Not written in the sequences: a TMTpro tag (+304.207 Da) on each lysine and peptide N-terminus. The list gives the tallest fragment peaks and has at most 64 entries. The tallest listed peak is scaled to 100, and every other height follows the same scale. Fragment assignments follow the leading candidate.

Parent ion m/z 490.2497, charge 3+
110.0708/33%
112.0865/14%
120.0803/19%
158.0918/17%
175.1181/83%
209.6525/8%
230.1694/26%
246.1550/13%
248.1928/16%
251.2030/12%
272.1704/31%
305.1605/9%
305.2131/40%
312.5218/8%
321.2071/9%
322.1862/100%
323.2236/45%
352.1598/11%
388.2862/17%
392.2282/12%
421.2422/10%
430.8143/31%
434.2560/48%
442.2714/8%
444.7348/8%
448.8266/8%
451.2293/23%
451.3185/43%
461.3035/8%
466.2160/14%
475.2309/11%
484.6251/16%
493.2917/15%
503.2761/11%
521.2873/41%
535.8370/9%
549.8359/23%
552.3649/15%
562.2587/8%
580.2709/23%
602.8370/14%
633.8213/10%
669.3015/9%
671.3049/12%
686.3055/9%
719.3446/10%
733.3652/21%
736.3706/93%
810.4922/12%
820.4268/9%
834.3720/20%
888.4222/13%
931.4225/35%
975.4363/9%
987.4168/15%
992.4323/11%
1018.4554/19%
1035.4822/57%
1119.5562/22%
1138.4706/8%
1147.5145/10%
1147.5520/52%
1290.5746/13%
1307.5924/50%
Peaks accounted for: 322.1862 y2 | 736.3706 y5 | 175.1181 y1 | 1035.4822 y8 | 1147.5520 b7 | 434.2560 b1 | 521.2873 b2 | 305.2131 whole tag | 931.4225 y7-NH3 | 451.2293 y3 | 580.2709 y4 | 1119.5562 a7 | 733.3652 b4 | 834.3720 y6-NH3 | 120.0803 imm. F | 1018.4554 y8-NH3 | 158.0918 y1-NH3 | 493.2917 a2 | 112.0865 imm. R-NH3 | 466.2160 y7-NH3²⁺ | 503.2761 b2-H2O | 719.3446 y5-NH3 | 305.1605 y2-NH3 | 562.2587 y4-H2O
Top hit: ESPDREEFR
Probability correct: 0.99
Modified residues: only the fixed ones
Chemical formula: C56[13C]7H98N16[15N]2O22
Precursor error: -0.4 ppm
Matched intensity: 56%
Cleavages seen: 7 of 8
Protein match: Poly(A) polymerase alpha (Papola, Q61183)
Taxon: Mus musculus
Neutral mass: 1467.727 Da

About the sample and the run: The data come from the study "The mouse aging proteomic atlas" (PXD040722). Sample from Mus musculus. The sample: strain: C57BL/6J; genotype: wild type; mixed in run: ages 6, 15, 24 and 30 months. The digestion used trypsin. The experiment used Orbitrap Fusion Lumos as its mass spectrometer.